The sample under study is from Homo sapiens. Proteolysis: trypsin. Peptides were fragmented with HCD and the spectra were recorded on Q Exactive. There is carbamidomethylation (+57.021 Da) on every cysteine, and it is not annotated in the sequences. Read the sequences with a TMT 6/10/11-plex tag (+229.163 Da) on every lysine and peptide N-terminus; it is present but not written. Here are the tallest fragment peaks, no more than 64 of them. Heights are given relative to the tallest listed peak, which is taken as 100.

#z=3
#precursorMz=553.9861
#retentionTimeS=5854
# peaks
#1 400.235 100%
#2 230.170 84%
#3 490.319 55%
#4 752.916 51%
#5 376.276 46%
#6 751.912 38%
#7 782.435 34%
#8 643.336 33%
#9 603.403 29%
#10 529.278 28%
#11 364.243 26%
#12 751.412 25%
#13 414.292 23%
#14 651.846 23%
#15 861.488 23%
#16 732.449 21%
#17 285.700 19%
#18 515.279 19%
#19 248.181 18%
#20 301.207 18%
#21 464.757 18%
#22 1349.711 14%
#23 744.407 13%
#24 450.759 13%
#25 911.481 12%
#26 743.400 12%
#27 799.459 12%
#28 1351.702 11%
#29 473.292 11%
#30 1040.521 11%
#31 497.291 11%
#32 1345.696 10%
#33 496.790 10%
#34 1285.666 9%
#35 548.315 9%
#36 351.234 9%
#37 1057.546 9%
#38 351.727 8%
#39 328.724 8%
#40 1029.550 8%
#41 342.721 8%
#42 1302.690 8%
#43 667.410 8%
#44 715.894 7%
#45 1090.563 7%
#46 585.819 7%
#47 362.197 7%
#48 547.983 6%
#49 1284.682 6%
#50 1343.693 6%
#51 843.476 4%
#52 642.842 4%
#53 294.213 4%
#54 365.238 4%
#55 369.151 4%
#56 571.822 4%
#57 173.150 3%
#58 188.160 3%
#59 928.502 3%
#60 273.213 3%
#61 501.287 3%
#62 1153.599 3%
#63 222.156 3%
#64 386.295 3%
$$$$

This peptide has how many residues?
Residue count: 10.

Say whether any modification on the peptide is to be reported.
Negative.

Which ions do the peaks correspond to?
376.276 y1 +K
490.319 y2 +N
603.403 y3 +L
732.449 y4 +E
861.488 y5 +E
1090.563 y7 +ND
301.207 b1 +A
414.292 b2 +I
285.700 b3^2+ +R
342.721 b4^2+ +N
799.459 b5 +D
400.235 b5^2+
928.502 b6 +E
464.757 b6^2+
1057.546 b7 +E
529.278 b7^2+
585.819 b8^2+ +L
1284.682 b9 +N
642.842 b9^2+
473.292 y2-NH3
843.476 y5-H2O
667.410 b4-NH3
782.435 b5-NH3
911.481 b6-NH3
1040.521 b7-NH3
1153.599 b8-NH3
273.213 a1
386.295 a2
1029.550 a7
547.983 parent-H2O^3+
548.315 parent-NH3^3+
230.170 tag ion

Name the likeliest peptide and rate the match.
AIRNDEELNK
Assignment confidence: 0.99

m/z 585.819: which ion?
The signal at m/z 585.819 corresponds to b8^2+, namely the first 8 residues (AIRNDEEL), charge 2+.

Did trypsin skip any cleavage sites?
No cut occurred after R3, so the count is 1.

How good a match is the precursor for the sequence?
+0.4 ppm, based on a calculated m/z of 553.9859.

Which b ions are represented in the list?
b1, b2, b3, b4, b5, b6, b7, b8 and b9.